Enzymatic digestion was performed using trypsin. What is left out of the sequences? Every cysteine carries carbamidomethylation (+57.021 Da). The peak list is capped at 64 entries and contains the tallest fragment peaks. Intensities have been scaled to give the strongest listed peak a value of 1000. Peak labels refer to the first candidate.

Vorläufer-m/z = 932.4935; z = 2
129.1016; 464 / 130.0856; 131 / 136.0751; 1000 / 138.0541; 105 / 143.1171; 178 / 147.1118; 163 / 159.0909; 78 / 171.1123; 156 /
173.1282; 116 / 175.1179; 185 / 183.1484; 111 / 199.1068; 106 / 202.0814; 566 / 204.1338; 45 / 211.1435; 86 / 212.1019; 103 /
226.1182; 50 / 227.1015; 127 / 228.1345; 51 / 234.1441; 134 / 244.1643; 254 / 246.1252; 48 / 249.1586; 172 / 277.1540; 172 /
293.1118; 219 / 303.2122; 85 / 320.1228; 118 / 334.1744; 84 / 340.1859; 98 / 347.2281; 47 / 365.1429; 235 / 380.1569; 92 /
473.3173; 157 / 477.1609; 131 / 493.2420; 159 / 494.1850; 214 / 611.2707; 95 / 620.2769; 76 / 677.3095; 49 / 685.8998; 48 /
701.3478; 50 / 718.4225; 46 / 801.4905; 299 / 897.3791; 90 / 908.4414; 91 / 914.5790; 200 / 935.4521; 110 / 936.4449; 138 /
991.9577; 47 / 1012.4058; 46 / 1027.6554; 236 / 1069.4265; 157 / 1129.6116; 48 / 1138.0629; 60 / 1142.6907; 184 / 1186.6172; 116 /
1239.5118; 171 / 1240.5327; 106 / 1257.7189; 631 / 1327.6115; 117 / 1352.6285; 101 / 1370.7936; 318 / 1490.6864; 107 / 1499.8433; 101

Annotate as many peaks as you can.
147.11 [y1 +K] | 303.21 [y2 +R] | 473.32 [y4 +GI] | 801.49 [y7 +SQL] | 914.58 [y8 +L] | 1027.66 [y9 +I] | 1142.69 [y10 +D] | 1257.72 [y11 +N(+0.98)] | 1370.79 [y12 +L] | 685.90 [y12^2+] | 1499.84 [y13 +E] | 202.08 [b2 +SN] | 365.14 [b3 +Y] | 494.19 [b4 +E] | 129.10 [y1-18] | 130.09 [y1-17] | 477.16 [b4-17] | 143.12 [int(LG-28)] | 171.11 [int(LG)] | 293.11 [int(YE)] | 136.08 [Imm-Y]

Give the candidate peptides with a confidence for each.
1) SNYELN(+0.98)DILSQLGIRK [firm]

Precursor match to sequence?
Calculated m/z 932.4942 implies an error of -0.7 ppm.

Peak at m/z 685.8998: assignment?
m/z 685.8998 is labelled y12^2+, which refers to the last 12 residues (LNDILSQLGIRK), charge 2+.